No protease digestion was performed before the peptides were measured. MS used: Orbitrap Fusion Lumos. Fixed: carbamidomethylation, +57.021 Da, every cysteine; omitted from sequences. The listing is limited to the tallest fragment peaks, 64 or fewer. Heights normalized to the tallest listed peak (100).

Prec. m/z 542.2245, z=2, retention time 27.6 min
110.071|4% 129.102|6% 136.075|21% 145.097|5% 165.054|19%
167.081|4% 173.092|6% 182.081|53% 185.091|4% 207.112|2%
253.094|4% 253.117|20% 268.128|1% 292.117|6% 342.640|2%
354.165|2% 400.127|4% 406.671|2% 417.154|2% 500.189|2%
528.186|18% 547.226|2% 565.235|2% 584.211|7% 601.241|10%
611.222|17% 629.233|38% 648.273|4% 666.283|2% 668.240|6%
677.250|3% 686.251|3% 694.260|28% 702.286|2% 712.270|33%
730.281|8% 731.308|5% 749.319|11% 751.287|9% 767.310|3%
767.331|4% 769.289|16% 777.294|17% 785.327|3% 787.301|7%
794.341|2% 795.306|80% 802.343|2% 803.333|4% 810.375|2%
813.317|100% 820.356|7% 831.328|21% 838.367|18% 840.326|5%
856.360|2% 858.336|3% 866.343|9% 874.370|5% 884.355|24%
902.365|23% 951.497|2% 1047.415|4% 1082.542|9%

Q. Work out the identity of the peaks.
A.
ion	m/z
b7-H2O	813.317
y1	182.081
b5	629.233
b6-H2O	712.270
b8-H2O	884.355
b8	902.365
imm Y	136.075
b7	831.328
y2	253.117
b4	528.186
b8-CH4SO	838.367
b5-H2O	611.222
a5	601.241
b6	730.281
int TA	173.092
a8	874.370
int TA-CO	145.097
b7-CH4SO	767.331
b3	400.127
a7	803.333
b2	253.094
imm H	110.071
b5-CH4SO	565.235
b6-CH4SO	666.283
y3	354.165
a6	702.286
a4	500.189

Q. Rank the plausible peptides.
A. HDM[Oxidation]QTTTAY (99%)